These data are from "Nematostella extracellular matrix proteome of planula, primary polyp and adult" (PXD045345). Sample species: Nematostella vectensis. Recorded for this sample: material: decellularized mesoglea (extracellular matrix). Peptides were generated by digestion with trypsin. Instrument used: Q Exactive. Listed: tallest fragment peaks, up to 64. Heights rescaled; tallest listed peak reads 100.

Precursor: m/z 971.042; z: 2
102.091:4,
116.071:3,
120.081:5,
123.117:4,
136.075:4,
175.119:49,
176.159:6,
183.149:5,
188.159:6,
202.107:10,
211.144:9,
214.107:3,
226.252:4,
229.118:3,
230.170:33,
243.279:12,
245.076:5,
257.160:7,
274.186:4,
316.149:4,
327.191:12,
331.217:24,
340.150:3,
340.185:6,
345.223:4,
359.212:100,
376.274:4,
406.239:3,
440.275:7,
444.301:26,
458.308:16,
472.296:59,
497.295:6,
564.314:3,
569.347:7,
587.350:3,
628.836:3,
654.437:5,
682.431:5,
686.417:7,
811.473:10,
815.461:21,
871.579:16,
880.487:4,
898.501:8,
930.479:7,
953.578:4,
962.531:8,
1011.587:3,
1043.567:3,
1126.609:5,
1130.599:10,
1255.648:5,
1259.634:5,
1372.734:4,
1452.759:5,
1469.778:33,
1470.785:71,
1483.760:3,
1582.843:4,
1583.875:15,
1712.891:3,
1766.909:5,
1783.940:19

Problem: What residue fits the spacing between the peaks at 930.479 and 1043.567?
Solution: The match is leucine or isoleucine (L/I): gap 113.088, residue mass 113.084.

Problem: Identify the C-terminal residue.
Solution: Arginine, symbol R.

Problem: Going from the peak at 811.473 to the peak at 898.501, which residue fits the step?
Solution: gap=87.028; residue=serine (S); residue mass=87.032

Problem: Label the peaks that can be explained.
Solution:
175.119  y1
183.149  int. LP-28
211.144  int. LP
229.118  int. LD
230.170  whole tag
245.076  int. DE
257.160  y2-17
274.186  y2
316.149  int. SLD
331.217  a1
340.185  int. PLE
345.223  y3
359.212  b1
444.301  a2
458.308  y4
472.296  b2
569.347  b3
587.350  y5
654.437  a4
682.431  b4
686.417  y6
811.473  b5
815.461  y7
880.487  b6-18
898.501  b6
930.479  y8
962.531  prec-17(2+)
1011.587  b7
1043.567  y9
1126.609  b8
1130.599  y10
1255.648  b9
1259.634  y11
1372.734  y12
1452.759  y13-17
1469.778  y13
1483.760  b11
1582.843  y14

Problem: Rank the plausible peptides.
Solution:
  [+229.1629]-ELPLESLDEVELAVR, 99%